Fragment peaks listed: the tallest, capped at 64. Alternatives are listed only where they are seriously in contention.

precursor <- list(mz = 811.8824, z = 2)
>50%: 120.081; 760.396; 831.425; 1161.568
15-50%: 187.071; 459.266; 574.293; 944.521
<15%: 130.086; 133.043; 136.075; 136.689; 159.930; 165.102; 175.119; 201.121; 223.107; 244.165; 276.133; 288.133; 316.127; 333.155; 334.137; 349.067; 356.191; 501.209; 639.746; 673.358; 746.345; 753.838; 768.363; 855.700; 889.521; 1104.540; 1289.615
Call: EGFQGC(cam)LASVDLNGR
Probability: 99%
Mods: carbamidomethylation on C6; Elemental formula: C67H107N21O24S; Mass error: -1.0 ppm; Explained intensity: 77%; Bond coverage: 11 of 14; Protein: Neurexin-1 (NRXN1, Q9ULB1); Location: 1047-1061; Organism: Homo sapiens; Precursor neutral mass: 1621.750 Da; Residues the ladder does not order: E1-G2, L12-G14
Fragment annotation:
120.081	F immonium
133.043	C(cam) immonium
175.119	y1
187.071	b2
276.133	internal FQ
316.127	b3-H2O
333.155	internal GFQ
334.137	b3
459.266	y4
501.209	b5-H2O
574.293	y5
673.358	y6
760.396	y7
831.425	y8
944.521	y9
1104.540	y10
1161.568	y11
1289.615	y12

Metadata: In terms of species, the sample is from Homo sapiens. Experimental condition: material: cerebrospinal fluid. The peptides come from proteins digested with trypsin. Acquired on Q Exactive. Fragment m/z values are singly charged equivalents where a charge could be assigned, and as recorded otherwise.